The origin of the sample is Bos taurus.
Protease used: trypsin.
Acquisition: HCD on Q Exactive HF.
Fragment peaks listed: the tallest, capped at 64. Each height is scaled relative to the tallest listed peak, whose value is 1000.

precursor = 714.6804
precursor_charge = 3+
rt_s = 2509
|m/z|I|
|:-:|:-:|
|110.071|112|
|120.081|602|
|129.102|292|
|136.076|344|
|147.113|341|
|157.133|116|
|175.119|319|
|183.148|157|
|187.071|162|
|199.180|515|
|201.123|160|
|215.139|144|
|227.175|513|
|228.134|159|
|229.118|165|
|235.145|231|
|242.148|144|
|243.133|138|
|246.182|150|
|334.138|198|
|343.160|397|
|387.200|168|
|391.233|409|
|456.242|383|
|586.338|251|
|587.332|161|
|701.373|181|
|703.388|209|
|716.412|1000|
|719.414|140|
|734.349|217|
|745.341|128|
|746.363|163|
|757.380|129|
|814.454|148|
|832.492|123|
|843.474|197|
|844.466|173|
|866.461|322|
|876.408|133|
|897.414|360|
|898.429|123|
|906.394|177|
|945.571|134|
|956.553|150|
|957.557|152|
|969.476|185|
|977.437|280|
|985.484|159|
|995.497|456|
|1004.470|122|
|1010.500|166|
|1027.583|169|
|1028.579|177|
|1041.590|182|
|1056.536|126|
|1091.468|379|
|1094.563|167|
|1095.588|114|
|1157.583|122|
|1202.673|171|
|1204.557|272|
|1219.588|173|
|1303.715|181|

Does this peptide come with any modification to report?
No, none to report.

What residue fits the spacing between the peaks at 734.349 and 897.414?
Taking the difference yields 163.065, in agreement with tyrosine (Y), residue mass 163.063.

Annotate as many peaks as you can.
- Imm-F, 120.081
- y7, 897.414
- Imm-Y, 136.076
- y1, 147.113
- y1-H2O, 129.102
- y6, 734.349
- y8, 1010.500
- b8, 985.484
- y2, 246.182
- b2, 242.148
- b6, 757.380

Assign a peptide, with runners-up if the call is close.
LQKEEEVEFLYNENMVK, secure

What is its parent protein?
Isoleucine--tRNA ligase, cytoplasmic (IARS1, A0AAA9TK25), residues 686 to 702.

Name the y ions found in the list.
y1, y2, y6, y7 and y8.

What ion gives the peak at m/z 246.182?
m/z 246.182 corresponds to y2, i.e. the last 2 residues (VK), charge 1+.